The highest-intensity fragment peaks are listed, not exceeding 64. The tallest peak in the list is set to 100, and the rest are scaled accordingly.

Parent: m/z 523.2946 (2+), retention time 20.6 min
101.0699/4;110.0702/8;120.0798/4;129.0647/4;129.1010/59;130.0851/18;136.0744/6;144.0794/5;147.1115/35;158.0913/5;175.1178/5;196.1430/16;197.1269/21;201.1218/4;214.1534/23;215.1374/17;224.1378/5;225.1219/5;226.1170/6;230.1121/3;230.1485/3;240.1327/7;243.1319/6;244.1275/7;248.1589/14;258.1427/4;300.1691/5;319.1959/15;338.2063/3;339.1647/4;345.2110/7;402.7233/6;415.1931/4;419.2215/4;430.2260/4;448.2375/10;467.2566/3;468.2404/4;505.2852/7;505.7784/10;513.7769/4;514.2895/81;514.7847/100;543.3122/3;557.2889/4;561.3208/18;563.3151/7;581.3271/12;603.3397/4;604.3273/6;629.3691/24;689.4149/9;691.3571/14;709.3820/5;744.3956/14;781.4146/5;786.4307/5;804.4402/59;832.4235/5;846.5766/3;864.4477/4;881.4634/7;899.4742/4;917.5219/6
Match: QIDKLEATK
Conf.: high
Other contenders: n/a
Modified residues: none; Chemical formula: C45H80N12O16; Share of listed intensity explained: 71%; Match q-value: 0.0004; Protein's organism: Flavobacterium johnsoniae; Residues the ladder does not order: none
Fragment annotation: 514.78 = precursor-NH3(2+), 514.29 = precursor-H2O(2+), 804.44 = y7, 129.10 = y1-H2O, 147.11 = y1, 214.15 = a2, 561.32 = y5, 130.09 = y1-NH3, 215.14 = int LE-CO, 319.20 = y3, 248.16 = y2, 581.33 = b5-NH3, 448.24 = y4, 689.41 = y6, 881.46 = b8-H2O, 345.21 = y6(2+), 244.13 = int DK, 402.72 = y7(2+), 243.13 = int LE, 917.52 = y8, 224.14 = b2-H2O, 225.12 = b2-NH3, 786.43 = y7-H2O, 709.38 = b6-H2O, 899.47 = b8, 430.23 = y4-H2O, 101.07 = a1, 339.16 = b3-H2O, 468.24 = b4-NH3, 467.26 = b4-H2O, 543.31 = y5-H2O, 230.15 = y2-H2O

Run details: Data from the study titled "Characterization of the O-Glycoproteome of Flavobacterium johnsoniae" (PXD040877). Sample species: Flavobacterium johnsoniae UW101. Proteins were proteolysed with trypsin. Acquisition was done on Orbitrap Fusion Lumos.